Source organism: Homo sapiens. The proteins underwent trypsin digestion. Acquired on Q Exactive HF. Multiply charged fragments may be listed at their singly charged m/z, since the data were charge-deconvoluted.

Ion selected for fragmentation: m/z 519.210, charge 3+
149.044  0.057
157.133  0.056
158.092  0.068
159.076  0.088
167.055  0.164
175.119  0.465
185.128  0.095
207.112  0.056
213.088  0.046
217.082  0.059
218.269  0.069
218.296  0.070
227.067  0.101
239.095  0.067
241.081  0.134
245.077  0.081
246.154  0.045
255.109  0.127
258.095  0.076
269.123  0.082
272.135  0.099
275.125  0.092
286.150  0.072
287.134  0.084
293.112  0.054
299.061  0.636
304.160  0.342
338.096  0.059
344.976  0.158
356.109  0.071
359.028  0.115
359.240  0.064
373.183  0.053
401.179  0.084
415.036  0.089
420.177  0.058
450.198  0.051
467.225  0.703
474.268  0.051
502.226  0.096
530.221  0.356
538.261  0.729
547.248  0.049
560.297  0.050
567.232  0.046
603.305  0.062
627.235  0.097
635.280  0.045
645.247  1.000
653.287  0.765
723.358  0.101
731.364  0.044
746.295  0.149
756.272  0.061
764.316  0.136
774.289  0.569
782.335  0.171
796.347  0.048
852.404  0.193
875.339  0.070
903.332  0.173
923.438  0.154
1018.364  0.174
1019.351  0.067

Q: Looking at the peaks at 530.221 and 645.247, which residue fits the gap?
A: The observed gap, 115.026, agrees with the residue mass of aspartate (D), 115.027.

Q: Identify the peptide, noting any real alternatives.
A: DREEDEEDAYER [high]

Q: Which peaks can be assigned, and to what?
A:
175.119  y1
304.160  y2
467.225  y3
538.261  y4
653.287  y5
782.335  y6
272.135  b2
401.179  b3
530.221  b4
645.247  b5
774.289  b6
903.332  b7
1018.364  b8
158.092  y1-NH3
286.150  y2-H2O
287.134  y2-NH3
450.198  y3-NH3
635.280  y5-H2O
764.316  y6-H2O
255.109  b2-NH3
627.235  b5-H2O
756.272  b6-H2O
373.183  a3
502.226  a4
746.295  a6
875.339  a7
217.082  internal ED-CO
227.067  internal ED-H2O
245.077  internal ED
293.112  internal YE